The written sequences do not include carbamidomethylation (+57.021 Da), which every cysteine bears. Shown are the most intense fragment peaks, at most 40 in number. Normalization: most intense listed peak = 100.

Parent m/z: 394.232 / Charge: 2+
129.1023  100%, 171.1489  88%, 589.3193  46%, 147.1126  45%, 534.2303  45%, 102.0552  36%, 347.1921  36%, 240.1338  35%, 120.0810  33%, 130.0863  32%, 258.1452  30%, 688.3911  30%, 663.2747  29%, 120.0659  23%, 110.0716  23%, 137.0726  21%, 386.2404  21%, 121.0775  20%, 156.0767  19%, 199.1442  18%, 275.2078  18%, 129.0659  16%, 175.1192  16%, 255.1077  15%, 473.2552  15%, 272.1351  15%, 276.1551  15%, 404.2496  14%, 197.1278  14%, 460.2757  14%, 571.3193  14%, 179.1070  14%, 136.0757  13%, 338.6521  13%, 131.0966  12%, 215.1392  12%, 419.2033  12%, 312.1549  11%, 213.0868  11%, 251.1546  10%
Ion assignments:
102.06  Imm-E
129.10  y1-H2O
130.09  y1-NH3
147.11  y1
171.15  a2
199.14  b2
258.15  y2-H2O
276.16  y2
347.19  y3
460.28  y4
589.32  y5
688.39  y6
Likeliest peptide: VVEIAEK
Match probability: 99%
Elemental formula: C35H62N8O12
Explained intensity: 49%
Measured neutral mass: 786.449 Da
Probable co-eluting peptide: DRFDEIEKK (3+, m/z 393.87): b2 272.14, y2 275.21, y3 404.25, b3 419.20, b4 534.23, b5 663.27

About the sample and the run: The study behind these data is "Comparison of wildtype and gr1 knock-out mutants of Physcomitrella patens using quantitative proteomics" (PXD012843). The sample originates from Physcomitrium patens. The study asks how loss of the plastid/mitochondrial glutathione reductase GR1 affects the moss proteome and redox balance. Wild-type background (redox sensor line) and gr1 knockout protonema were metabolically labelled with 15N and mixed, under low light or after 1 h of high light, with one label swap per light condition. Conditions of this sample: material: protonema; treatment: high light; time: 1 h; mixed genotypes: wild type background (plastid roGFP2 sensor line) and gr1 knockout. The digesting enzyme was trypsin. Instrument: Q Exactive; fragmentation: HCD.